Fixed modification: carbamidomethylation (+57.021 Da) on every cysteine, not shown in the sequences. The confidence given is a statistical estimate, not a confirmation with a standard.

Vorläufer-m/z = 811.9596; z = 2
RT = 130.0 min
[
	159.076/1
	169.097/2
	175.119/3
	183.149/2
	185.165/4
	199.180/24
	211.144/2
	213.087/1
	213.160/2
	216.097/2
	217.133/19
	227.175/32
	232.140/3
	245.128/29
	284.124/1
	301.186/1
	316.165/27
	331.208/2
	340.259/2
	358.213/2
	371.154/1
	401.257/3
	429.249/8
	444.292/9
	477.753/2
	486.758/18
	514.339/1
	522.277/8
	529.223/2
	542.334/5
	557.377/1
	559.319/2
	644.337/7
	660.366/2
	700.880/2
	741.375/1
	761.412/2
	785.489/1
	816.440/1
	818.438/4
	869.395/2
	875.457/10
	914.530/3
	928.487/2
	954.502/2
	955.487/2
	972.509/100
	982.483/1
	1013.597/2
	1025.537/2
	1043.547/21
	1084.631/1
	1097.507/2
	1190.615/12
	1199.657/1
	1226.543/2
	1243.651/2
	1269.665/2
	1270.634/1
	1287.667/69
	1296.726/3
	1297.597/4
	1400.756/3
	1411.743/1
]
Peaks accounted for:
  175.119 y1
  232.140 y2
  331.208 y3
  444.292 y4
  557.377 y5
  785.489 y7
  914.530 y8
  1013.597 y9
  1084.631 y10
  213.160 b2
  185.165 a2
Possible sequences:
1. IVDPNAVELDLLVGR (prob. 90%)
Error: +0.4 ppm
Share of listed intensity explained: 6%
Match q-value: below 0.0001
Protein: Heavy metal cation tricomponent efflux membrane fusion protein NimB (CzcB-like) (nimB, Q1LBD5)
Position in protein: 213-227
Protein's organism: Cupriavidus metallidurans
Observed mass: 1621.905 Da

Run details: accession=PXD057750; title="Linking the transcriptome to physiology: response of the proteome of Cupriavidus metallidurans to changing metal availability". Organism(s): Cupriavidus metallidurans CH34. The sample: medium: Tris-buffered mineral salt medium with sodium gluconate. Protein cleavage by trypsin. Peptides were fragmented with HCD and the spectra were recorded on Orbitrap Exploris 480.